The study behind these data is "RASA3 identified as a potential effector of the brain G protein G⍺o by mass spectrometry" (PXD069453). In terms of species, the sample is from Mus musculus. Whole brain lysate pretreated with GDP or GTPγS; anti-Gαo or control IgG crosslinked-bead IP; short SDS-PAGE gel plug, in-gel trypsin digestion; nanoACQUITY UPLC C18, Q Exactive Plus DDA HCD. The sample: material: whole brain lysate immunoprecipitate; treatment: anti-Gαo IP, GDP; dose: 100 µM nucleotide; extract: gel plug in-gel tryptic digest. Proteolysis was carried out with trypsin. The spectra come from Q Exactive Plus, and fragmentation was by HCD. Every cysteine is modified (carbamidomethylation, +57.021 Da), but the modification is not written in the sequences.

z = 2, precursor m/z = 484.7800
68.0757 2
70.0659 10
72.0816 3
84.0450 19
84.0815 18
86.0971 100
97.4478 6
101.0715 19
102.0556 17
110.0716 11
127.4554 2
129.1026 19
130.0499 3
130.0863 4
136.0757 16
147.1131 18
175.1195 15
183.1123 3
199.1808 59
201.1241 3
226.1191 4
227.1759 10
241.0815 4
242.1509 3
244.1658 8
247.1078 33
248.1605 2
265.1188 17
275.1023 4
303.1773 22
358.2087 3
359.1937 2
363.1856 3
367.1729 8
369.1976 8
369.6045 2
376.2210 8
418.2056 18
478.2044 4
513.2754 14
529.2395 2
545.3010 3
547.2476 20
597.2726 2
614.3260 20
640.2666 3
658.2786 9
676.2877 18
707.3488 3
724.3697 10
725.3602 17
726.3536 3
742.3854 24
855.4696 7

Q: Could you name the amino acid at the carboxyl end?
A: Lysine, symbol K.

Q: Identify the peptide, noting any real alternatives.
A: LLQTHQTK (confidence 99%)

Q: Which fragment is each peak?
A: 84.0450 is immonium Q-NH3, 84.0815 is immonium K-NH3, 86.0971 is immonium L/I, 101.0715 is immonium Q, 110.0716 is immonium H, 129.1026 is y1-H2O, 130.0863 is y1-NH3, 147.1131 is y1, 199.1808 is a2, 227.1759 is b2, 242.1509 is int(LQ), 248.1605 is y2, 358.2087 is y3-H2O, 359.1937 is y3-NH3, 363.1856 is y6-NH3++, 367.1729 is int(QTH), 376.2210 is y3, 513.2754 is y4, 614.3260 is y5, 724.3697 is y6-H2O, 725.3602 is y6-NH3, 742.3854 is y6, 855.4696 is y7